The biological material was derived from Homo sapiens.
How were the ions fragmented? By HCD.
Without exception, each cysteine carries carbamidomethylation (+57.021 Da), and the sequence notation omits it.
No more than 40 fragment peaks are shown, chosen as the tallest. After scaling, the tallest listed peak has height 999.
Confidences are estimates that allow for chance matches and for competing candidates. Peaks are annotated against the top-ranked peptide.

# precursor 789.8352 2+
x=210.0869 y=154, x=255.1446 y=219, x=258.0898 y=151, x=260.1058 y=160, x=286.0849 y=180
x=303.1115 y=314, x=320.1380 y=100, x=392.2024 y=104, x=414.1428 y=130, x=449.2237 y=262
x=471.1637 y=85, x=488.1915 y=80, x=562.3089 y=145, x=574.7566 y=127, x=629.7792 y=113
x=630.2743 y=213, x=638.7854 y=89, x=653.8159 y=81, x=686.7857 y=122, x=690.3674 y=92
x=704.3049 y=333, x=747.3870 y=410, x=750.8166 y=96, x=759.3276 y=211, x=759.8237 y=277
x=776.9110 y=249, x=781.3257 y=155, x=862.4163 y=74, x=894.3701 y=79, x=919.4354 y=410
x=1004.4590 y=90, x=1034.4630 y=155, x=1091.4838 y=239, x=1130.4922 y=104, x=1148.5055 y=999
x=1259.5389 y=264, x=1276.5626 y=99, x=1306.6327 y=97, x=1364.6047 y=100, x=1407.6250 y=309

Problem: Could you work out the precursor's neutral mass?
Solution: Mass (neutral) 1577.656 Da, computed as (m/z − 1.00728) × 2.

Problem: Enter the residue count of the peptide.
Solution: Its length is 16 residues.

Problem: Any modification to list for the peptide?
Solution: Yes, the peptide bears carbamylation on the N-terminus.

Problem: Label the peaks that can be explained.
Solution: y2 +HV (255.1446), y3 +H (392.2024), y4 +G (449.2237), y5 +L (562.3089), y7 +GA (690.3674), y8 +G (747.3870), y9 +D (862.4163), y10 +G (919.4354), y11 +D (1034.4630), y12 +G (1091.4838), y13 +G (1148.5055), y13++ (574.7566), y14 +Q (1276.5626), y14++ (638.7854), y15++ +M (704.3049), b2 +(carb)-QM (303.1115), b4 +QG (488.1915), y13-H2O (1130.4922), y14-NH3 (1259.5389), y14-H2O++ (629.7792), y14-NH3++ (630.2743), b2-NH3 (286.0849), b3-NH3 (414.1428), b4-NH3 (471.1637), precursor-NH3++ (781.3257), int. MQ (260.1058)

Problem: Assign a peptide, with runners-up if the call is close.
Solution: (carb)-QMQGGDGDGGALGHHV
Estimated confidence: 0.99